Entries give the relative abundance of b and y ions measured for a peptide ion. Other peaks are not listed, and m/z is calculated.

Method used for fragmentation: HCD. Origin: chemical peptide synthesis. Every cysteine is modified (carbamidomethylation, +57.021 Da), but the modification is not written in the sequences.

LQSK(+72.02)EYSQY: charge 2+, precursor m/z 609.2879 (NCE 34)
m/z: 182.0812 relInt: 1.00 assignment: y1
m/z: 242.1499 relInt: 0.58 assignment: b2
m/z: 310.1397 relInt: 0.18 assignment: y2
m/z: 329.1819 relInt: 0.16 assignment: b3
m/z: 329.6740 relInt: 0.06 assignment: b5²⁺
m/z: 397.1718 relInt: 0.09 assignment: y3
m/z: 411.2056 relInt: 0.18 assignment: b6²⁺
m/z: 529.2980 relInt: 0.19 assignment: b4
m/z: 658.3406 relInt: 0.45 assignment: b5
m/z: 821.4039 relInt: 0.19 assignment: b6

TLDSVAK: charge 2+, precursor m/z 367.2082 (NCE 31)
m/z: 147.1128 relInt: 0.59 assignment: y1
m/z: 215.1390 relInt: 0.18 assignment: b2
m/z: 218.1499 relInt: 0.29 assignment: y2
m/z: 260.1423 relInt: 0.01 assignment: y5²⁺
m/z: 316.6843 relInt: 0.02 assignment: y6²⁺
m/z: 317.2183 relInt: 0.04 assignment: y3
m/z: 330.1660 relInt: 0.04 assignment: b3
m/z: 404.2504 relInt: 0.18 assignment: y4
m/z: 516.2664 relInt: 0.01 assignment: b5
m/z: 519.2773 relInt: 1.00 assignment: y5
m/z: 632.3614 relInt: 0.22 assignment: y6

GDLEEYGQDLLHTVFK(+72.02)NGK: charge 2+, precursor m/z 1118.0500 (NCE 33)
m/z: 147.1128 relInt: 0.27 assignment: y1
m/z: 173.0557 relInt: 0.08 assignment: b2
m/z: 204.1343 relInt: 0.47 assignment: y2
m/z: 286.1397 relInt: 0.58 assignment: b3
m/z: 318.1772 relInt: 0.76 assignment: y3
m/z: 415.1823 relInt: 0.31 assignment: b4
m/z: 518.2933 relInt: 0.67 assignment: y4
m/z: 544.2249 relInt: 0.38 assignment: b5
m/z: 665.3617 relInt: 0.89 assignment: y5
m/z: 672.3695 relInt: 0.03 assignment: y11²⁺
m/z: 707.2883 relInt: 0.20 assignment: b6
m/z: 764.3098 relInt: 0.06 assignment: b7
m/z: 764.4301 relInt: 0.31 assignment: y6
m/z: 764.9095 relInt: 0.16 assignment: y13²⁺
m/z: 846.4412 relInt: 0.44 assignment: y14²⁺
m/z: 865.4778 relInt: 0.66 assignment: y7
m/z: 892.3683 relInt: 0.05 assignment: b8
m/z: 910.9625 relInt: 0.09 assignment: y15²⁺
m/z: 975.4838 relInt: 0.09 assignment: y16²⁺
m/z: 1002.5367 relInt: 1.00 assignment: y8
m/z: 1007.3953 relInt: 0.11 assignment: b9
m/z: 1032.0259 relInt: 0.12 assignment: y17²⁺
m/z: 1115.6207 relInt: 0.38 assignment: y9
m/z: 1120.4794 relInt: 0.07 assignment: b10
m/z: 1228.7048 relInt: 0.27 assignment: y10
m/z: 1343.7318 relInt: 0.33 assignment: y11
m/z: 1370.6223 relInt: 0.20 assignment: b12
m/z: 1471.6699 relInt: 0.13 assignment: b13
m/z: 1528.8118 relInt: 0.49 assignment: y13
m/z: 1570.7384 relInt: 0.10 assignment: b14
m/z: 1691.8751 relInt: 0.27 assignment: y14
m/z: 1717.8068 relInt: 0.09 assignment: b15
m/z: 1820.9177 relInt: 0.11 assignment: y15
m/z: 1917.9229 relInt: 0.08 assignment: b16

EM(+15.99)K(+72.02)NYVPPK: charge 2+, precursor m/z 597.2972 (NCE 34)
m/z: 147.1128 relInt: 0.08 assignment: y1
m/z: 244.1656 relInt: 0.30 assignment: y2
m/z: 277.0853 relInt: 0.02 assignment: b2
m/z: 341.2183 relInt: 1.00 assignment: y3
m/z: 440.2867 relInt: 0.03 assignment: y4
m/z: 459.2582 relInt: 0.01 assignment: y7²⁺
m/z: 477.2014 relInt: 0.01 assignment: b3
m/z: 591.2443 relInt: 0.01 assignment: b4
m/z: 603.3501 relInt: 0.01 assignment: y5
m/z: 717.3930 relInt: 0.04 assignment: y6
m/z: 754.3076 relInt: 0.03 assignment: b5
m/z: 853.3760 relInt: 0.01 assignment: b6
m/z: 917.5091 relInt: 0.05 assignment: y7

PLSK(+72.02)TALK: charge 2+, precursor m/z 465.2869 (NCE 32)
m/z: 147.1128 relInt: 0.44 assignment: y1
m/z: 211.1441 relInt: 0.28 assignment: b2
m/z: 260.1969 relInt: 0.16 assignment: y2
m/z: 298.1761 relInt: 0.05 assignment: b3
m/z: 300.1736 relInt: 0.04 assignment: b5²⁺
m/z: 316.7025 relInt: 0.01 assignment: y5²⁺
m/z: 331.2340 relInt: 0.06 assignment: y3
m/z: 335.6921 relInt: 0.03 assignment: b6²⁺
m/z: 360.2185 relInt: 0.01 assignment: y6²⁺
m/z: 416.7606 relInt: 0.02 assignment: y7²⁺
m/z: 432.2816 relInt: 0.09 assignment: y4
m/z: 498.2922 relInt: 0.03 assignment: b4
m/z: 599.3399 relInt: 0.03 assignment: b5
m/z: 632.3978 relInt: 0.10 assignment: y5
m/z: 670.3770 relInt: 0.06 assignment: b6
m/z: 719.4298 relInt: 1.00 assignment: y6
m/z: 783.4611 relInt: 0.02 assignment: b7
m/z: 832.5139 relInt: 0.53 assignment: y7

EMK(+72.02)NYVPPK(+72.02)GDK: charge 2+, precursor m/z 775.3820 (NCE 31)
m/z: 147.1128 relInt: 0.04 assignment: y1
m/z: 261.0904 relInt: 0.01 assignment: b2
m/z: 262.1397 relInt: 0.01 assignment: y2
m/z: 319.1612 relInt: 0.04 assignment: y3
m/z: 406.7292 relInt: 0.01 assignment: y7²⁺
m/z: 461.2065 relInt: 0.10 assignment: b3
m/z: 488.2609 relInt: 0.01 assignment: y8²⁺
m/z: 516.2469 relInt: 0.02 assignment: b8²⁺
m/z: 519.2773 relInt: 0.03 assignment: y4
m/z: 575.2494 relInt: 0.03 assignment: b4
m/z: 616.3301 relInt: 0.06 assignment: y5
m/z: 645.3405 relInt: 0.01 assignment: y10²⁺
m/z: 702.3292 relInt: 0.01 assignment: b11²⁺
m/z: 713.3828 relInt: 1.00 assignment: y6
m/z: 738.3127 relInt: 0.05 assignment: b5
m/z: 812.4512 relInt: 0.16 assignment: y7
m/z: 837.3811 relInt: 0.01 assignment: b6
m/z: 975.5146 relInt: 0.05 assignment: y8
m/z: 1089.5575 relInt: 0.10 assignment: y9
m/z: 1231.6028 relInt: 0.01 assignment: b9
m/z: 1289.6736 relInt: 0.01 assignment: y10
m/z: 1420.7141 relInt: 0.01 assignment: y11

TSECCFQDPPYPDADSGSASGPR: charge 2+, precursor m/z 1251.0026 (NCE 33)
m/z: 175.1190 relInt: 0.08 assignment: y1
m/z: 329.1932 relInt: 0.06 assignment: y3
m/z: 416.2252 relInt: 0.09 assignment: y4
m/z: 638.1909 relInt: 0.07 assignment: b5
m/z: 718.3478 relInt: 0.30 assignment: y8
m/z: 737.3339 relInt: 0.38 assignment: y15²⁺
m/z: 833.3748 relInt: 0.08 assignment: y9
m/z: 904.4119 relInt: 0.26 assignment: y10
m/z: 1028.3448 relInt: 0.09 assignment: b8
m/z: 1116.4916 relInt: 0.52 assignment: y12
m/z: 1376.6077 relInt: 0.12 assignment: y14
m/z: 1473.6605 relInt: 1.00 assignment: y15

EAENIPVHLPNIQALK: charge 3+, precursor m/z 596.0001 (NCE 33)
m/z: 147.1128 relInt: 0.23 assignment: y1
m/z: 201.0870 relInt: 0.09 assignment: b2
m/z: 260.1969 relInt: 0.06 assignment: y2
m/z: 330.1296 relInt: 0.02 assignment: b3
m/z: 331.2340 relInt: 0.06 assignment: y3
m/z: 392.2398 relInt: 0.04 assignment: y7²⁺
m/z: 444.1725 relInt: 0.03 assignment: b4
m/z: 459.2926 relInt: 0.06 assignment: y4
m/z: 517.3113 relInt: 0.37 assignment: y9²⁺
m/z: 557.2566 relInt: 0.02 assignment: b5
m/z: 566.8455 relInt: 0.04 assignment: y10²⁺
m/z: 615.3719 relInt: 0.47 assignment: y11²⁺
m/z: 671.9139 relInt: 0.08 assignment: y12²⁺
m/z: 686.4196 relInt: 0.05 assignment: y6
m/z: 728.3832 relInt: 0.02 assignment: b13²⁺
m/z: 728.9354 relInt: 0.05 assignment: y13²⁺
m/z: 783.4723 relInt: 1.00 assignment: y7
m/z: 793.4567 relInt: 0.04 assignment: y14²⁺
m/z: 828.9752 relInt: 0.02 assignment: y15²⁺
m/z: 896.5564 relInt: 0.29 assignment: y8
m/z: 1033.6152 relInt: 0.15 assignment: y9
m/z: 1132.6837 relInt: 0.04 assignment: y10
m/z: 1229.7365 relInt: 0.13 assignment: y11

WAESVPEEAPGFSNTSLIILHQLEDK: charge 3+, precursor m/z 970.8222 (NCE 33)
m/z: 147.1128 relInt: 0.17 assignment: y1
m/z: 258.1237 relInt: 0.77 assignment: b2
m/z: 262.1397 relInt: 0.16 assignment: y2
m/z: 387.1663 relInt: 0.48 assignment: b3
m/z: 391.1823 relInt: 0.12 assignment: y3
m/z: 474.1983 relInt: 0.22 assignment: b4
m/z: 504.2664 relInt: 0.27 assignment: y4
m/z: 573.2667 relInt: 0.20 assignment: b5
m/z: 632.3250 relInt: 0.30 assignment: y5
m/z: 762.4250 relInt: 0.02 assignment: y13²⁺
m/z: 769.3839 relInt: 0.67 assignment: y6
m/z: 805.9410 relInt: 0.03 assignment: y14²⁺
m/z: 879.4753 relInt: 0.04 assignment: y15²⁺
m/z: 882.4680 relInt: 0.60 assignment: y7
m/z: 907.9860 relInt: 0.05 assignment: y16²⁺
m/z: 956.5124 relInt: 1.00 assignment: y17²⁺
m/z: 992.0309 relInt: 0.21 assignment: y18²⁺
m/z: 995.5520 relInt: 0.58 assignment: y8
m/z: 1056.5522 relInt: 0.05 assignment: y19²⁺
m/z: 1108.6361 relInt: 0.37 assignment: y9
m/z: 1121.0735 relInt: 0.03 assignment: y20²⁺
m/z: 1169.5999 relInt: 0.57 assignment: y21²⁺
m/z: 1221.7201 relInt: 0.19 assignment: y10
m/z: 1308.7522 relInt: 0.27 assignment: y11
m/z: 1409.7998 relInt: 0.18 assignment: y12
m/z: 1523.8428 relInt: 0.14 assignment: y13
m/z: 1610.8748 relInt: 0.27 assignment: y14
m/z: 1757.9432 relInt: 0.04 assignment: y15
m/z: 1814.9647 relInt: 0.06 assignment: y16
m/z: 1912.0175 relInt: 0.45 assignment: y17
m/z: 1983.0546 relInt: 0.03 assignment: y18